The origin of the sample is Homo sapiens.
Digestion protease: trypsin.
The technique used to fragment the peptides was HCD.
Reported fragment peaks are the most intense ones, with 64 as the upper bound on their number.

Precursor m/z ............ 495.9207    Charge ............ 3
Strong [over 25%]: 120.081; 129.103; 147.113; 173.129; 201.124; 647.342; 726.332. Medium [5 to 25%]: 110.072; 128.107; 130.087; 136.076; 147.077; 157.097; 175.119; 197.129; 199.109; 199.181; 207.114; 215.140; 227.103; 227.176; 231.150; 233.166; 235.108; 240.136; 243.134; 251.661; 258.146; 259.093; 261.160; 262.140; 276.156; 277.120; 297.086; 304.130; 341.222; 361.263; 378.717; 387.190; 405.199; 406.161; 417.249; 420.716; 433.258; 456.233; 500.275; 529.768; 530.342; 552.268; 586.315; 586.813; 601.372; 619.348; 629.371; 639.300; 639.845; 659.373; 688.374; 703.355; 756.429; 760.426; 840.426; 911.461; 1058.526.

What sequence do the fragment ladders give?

The precursor m/z of 495.9207 at charge 3+ translates to a neutral mass of 1484.740 Da.

In the y series, reading runs from the C-terminus and begins at water plus a proton (19.018):
y1 147.113: +128.095 = K
y2 276.156: +129.043 = E
y3 405.199: +129.043 = E
y4 552.268: +147.069 = F
y5 639.300: +87.032 = S
y6 726.332: +87.032 = S
From the end of the y ladder to the whole peptide (MH+): 759.42 = a stretch that the mass alone does not identify

The b ions, taken from the N-terminus, build up from a proton (1.007):
b 500.275: +499.268 = a stretch that the mass alone does not identify
b 647.342: +147.067 = F
b 760.426: +113.084 = L/I

Putting the steps together: <499.268>FLSSFEEK. This is not a full sequence. L = Leu or Ile.

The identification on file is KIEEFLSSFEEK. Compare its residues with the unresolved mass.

499.268 Da is KIEE, whose residues add up to 499.264.
The whole peptide comes to 1484.740 Da, against 1484.740 measured.

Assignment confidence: 99%
Marked peaks:
y1: 147.113
y2: 276.156
y3: 405.199
y4: 552.268
y5: 639.300
y6: 726.332
b4: 500.275
b5: 647.342
b6: 760.426
y1-H2O: 129.103
y1-NH3: 130.087
y2-H2O: 258.146
y3-H2O: 387.190
a5: 619.348
internal EEF: 406.161
Imm-F: 120.081